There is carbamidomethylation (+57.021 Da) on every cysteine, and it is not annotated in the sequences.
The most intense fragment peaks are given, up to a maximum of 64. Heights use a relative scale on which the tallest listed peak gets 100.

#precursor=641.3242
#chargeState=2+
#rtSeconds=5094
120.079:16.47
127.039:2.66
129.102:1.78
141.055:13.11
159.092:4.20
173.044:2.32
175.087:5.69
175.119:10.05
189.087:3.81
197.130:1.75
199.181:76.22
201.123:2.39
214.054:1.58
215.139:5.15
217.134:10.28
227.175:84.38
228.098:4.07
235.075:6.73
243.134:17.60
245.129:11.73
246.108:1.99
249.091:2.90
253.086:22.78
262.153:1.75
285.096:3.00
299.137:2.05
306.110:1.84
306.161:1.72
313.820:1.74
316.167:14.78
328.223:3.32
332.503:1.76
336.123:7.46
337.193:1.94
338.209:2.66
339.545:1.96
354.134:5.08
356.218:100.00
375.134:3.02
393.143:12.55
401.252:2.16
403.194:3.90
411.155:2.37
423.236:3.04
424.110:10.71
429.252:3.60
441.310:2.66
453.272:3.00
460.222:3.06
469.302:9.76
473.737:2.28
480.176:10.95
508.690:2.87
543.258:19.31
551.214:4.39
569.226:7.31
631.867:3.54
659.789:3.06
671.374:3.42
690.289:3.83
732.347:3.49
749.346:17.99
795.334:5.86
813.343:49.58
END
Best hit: ILELPFASGTM(ox)S 0.99
Modified residues: oxidation on M11
Chemical formula: C57H92N12O19S
Theoretical neutral mass: 1280.6322 Da
Error: +1.3 ppm
Matched intensity: 81%
Cleavages seen: 7 of 11
From protein: Ovalbumin (SERPINB14, P01012)
Residues: 230-241
Taxon: Gallus gallus
Measured neutral mass: 1280.634 Da
Order not fixed by the main ion series: P5-F6, A7-S8, M11-S12
Assigned peaks:
| m/z | ion |
|---|---|
| 120.08 | F immonium |
| 189.09 | y2-CH4SO |
| 199.18 | a2 |
| 215.14 | internal LE-CO |
| 217.13 | internal PF-CO |
| 227.18 | b2 |
| 228.10 | internal SGT-H2O |
| 235.08 | y2-H2O |
| 243.13 | internal LE |
| 245.13 | internal PF |
| 246.11 | internal SGT |
| 249.09 | internal TM(ox) |
| 253.09 | y2 |
| 306.11 | internal GTM(ox) |
| 316.17 | internal PFA |
| 328.22 | a3 |
| 336.12 | y3-H2O |
| 338.21 | b3-H2O |
| 354.13 | y3 |
| 356.22 | b3 |
| 393.14 | y4-H2O |
| 411.16 | y4 |
| 429.25 | internal LPFA |
| 441.31 | a4 |
| 453.27 | internal LELP |
| 460.22 | internal PFASG |
| 469.30 | b4 |
| 480.18 | y5-H2O |
| 551.21 | y6-H2O |
| 569.23 | y6 |
| 749.35 | y8-CH4SO |
| 795.33 | y8-H2O |
| 813.34 | y8 |

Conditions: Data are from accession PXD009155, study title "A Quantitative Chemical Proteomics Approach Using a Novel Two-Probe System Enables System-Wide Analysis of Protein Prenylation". The study covers Homo sapiens and Mus musculus. Digestion of the proteins employed trypsin. Spectra were acquired on Q Exactive.